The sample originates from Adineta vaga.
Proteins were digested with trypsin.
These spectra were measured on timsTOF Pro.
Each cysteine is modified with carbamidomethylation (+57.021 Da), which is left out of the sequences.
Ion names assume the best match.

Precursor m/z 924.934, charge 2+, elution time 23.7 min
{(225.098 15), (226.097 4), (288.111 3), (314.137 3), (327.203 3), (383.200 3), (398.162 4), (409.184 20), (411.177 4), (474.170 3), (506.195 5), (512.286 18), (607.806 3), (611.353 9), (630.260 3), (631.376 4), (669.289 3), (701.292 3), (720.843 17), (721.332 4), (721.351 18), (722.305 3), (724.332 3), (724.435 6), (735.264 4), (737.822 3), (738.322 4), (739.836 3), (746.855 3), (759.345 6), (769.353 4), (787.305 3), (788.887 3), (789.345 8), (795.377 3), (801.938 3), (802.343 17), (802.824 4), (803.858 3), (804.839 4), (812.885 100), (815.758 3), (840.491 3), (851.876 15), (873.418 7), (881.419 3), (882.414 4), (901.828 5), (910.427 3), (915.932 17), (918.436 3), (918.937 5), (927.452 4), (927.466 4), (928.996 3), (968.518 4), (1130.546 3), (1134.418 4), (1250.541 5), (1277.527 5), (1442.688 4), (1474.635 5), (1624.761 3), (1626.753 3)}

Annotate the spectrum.
* 512.286 = y4
* 611.353 = y5
* 724.435 = y6
* 720.843 = y12^2
* 1624.761 = y14
* 812.885 = y14^2
* 881.419 = y15^2
* 225.098 = b2
* 409.184 = b4
* 722.305 = b7
* 506.195 = b9^2
* 669.289 = b12^2
* 1474.635 = b13
* 737.822 = b13^2
* 802.343 = b14^2
* 851.876 = b15^2
* 915.932 = precursor-18^2
* 314.137 = internal SPE
* 327.203 = internal NLV
* 721.351 = y12^2 13C
* 738.322 = b13^2 13C

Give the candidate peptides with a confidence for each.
{"SHPSPESCENLVHEVK": "99%"}